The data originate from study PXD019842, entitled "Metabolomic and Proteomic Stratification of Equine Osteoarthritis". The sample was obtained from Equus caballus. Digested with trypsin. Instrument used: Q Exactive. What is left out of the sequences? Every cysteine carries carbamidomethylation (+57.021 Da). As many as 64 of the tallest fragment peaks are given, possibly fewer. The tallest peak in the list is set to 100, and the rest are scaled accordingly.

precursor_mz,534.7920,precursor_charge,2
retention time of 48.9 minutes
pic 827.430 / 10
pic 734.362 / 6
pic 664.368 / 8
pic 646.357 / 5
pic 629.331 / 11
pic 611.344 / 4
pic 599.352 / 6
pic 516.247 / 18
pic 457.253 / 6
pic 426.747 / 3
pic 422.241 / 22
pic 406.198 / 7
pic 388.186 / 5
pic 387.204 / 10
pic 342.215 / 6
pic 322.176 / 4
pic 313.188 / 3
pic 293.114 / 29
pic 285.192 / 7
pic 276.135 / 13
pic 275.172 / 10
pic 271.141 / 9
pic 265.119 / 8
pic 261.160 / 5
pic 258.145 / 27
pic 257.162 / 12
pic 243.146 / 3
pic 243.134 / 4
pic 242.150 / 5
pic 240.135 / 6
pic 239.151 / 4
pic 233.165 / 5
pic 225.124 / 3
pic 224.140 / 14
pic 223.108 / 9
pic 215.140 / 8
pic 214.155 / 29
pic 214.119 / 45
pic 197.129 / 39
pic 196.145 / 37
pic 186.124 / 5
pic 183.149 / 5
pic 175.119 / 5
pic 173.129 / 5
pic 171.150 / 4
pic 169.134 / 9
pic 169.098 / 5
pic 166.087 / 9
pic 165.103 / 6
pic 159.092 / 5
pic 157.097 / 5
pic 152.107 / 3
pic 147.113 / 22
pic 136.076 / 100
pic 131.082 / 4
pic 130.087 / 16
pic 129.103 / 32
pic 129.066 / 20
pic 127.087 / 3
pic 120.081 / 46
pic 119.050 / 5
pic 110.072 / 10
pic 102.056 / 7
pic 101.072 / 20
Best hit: QIYEIFQK
Match confidence: confident, 99%
Modifications: none
Chemical formula: C51H77N11O14
Calculated mass: 1067.5651 Da
Precursor error: +4.0 ppm
Bonds covered: 5 of 7
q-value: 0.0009
Order not shown by the fragments: Q1-I2, E4-I5
Identified fragments: immonium Y = 136.076, immonium F = 120.081, y1-H2O = 129.103, internal-YE = 293.114, a2 = 214.155, y2-NH3 = 258.145, y1 = 147.113, y3 = 422.241, a1 = 101.072, b4-H2O = 516.247, y1-NH3 = 130.087, b2-H2O = 224.140, internal-FQ = 276.135, y2-H2O = 257.162, b5-H2O = 629.331, y6 = 827.430, y2 = 275.172, b3-H2O = 387.204, internal-YE-CO = 265.119, internal-EI-CO = 215.140, y5 = 664.368, internal-IYE = 406.198, immonium E = 102.056, internal-IF-CO = 233.165, b2 = 242.150, y5-H2O = 646.357, internal-IF = 261.160, b3-NH3 = 388.186, internal-EI = 243.134, b2-NH3 = 225.124